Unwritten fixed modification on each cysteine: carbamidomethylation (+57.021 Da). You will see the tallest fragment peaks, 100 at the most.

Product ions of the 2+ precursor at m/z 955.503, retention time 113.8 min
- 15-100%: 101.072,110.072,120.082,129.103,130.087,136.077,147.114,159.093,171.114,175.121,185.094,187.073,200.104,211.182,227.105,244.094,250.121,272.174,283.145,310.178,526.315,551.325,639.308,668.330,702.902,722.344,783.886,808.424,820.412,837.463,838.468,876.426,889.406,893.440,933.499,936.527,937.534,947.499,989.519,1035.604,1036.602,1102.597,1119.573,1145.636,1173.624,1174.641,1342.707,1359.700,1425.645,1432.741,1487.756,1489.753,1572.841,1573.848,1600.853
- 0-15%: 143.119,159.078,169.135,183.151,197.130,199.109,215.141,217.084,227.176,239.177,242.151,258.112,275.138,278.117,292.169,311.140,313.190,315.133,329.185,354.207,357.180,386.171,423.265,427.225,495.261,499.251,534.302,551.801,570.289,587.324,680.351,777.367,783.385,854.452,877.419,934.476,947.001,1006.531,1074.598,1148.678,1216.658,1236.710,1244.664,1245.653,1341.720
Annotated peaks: 101.072 imm(Q) | 129.103 y1-H2O | 130.087 y1-NH3 | 136.077 imm(Y) | 147.114 y1 | 250.121 a2 | 258.112 int(AAD) | 278.117 b2 | 292.169 y2-H2O | 310.178 y2 | 315.133 int(ADQ) | 357.180 int(DQI) | 386.171 int(AADQ) | 423.265 y3 | 495.261 b8^2 | 534.302 y4-NH3 | 551.325 y4 | 551.801 b9^2 | 587.324 b10^2 | 680.351 b12^2 | 702.902 y12^2 | 777.367 b6 | 808.424 y7 | 876.426 b7 | 947.001 precursor-NH3^2 | 947.499 precursor-NH3^2 isotope | 989.519 b8 | 1074.598 a9 | 1102.597 b9 | 1145.636 a10 | 1173.624 b10 | 1244.664 b11 | 1359.700 b12 | 1487.756 b13 | 1572.841 a14 | 1573.848 a14 isotope | 1600.853 b14
Candidate: NYLDRDVLIAADQIYK, probability 90%
Mods: none; Cleavages seen: 12 of 15; Species: Candida albicans; Order taken from the database: N1-Y2, L3-D4, R5-D6

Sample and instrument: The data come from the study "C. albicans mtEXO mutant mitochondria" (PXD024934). The sample material stems from Candida albicans. The sample: material: isolated mitochondria; extract: FASP trypsin digest. The proteins underwent trypsin digestion. Spectra were acquired by HCD fragmentation; the instrument was LTQ Orbitrap Elite.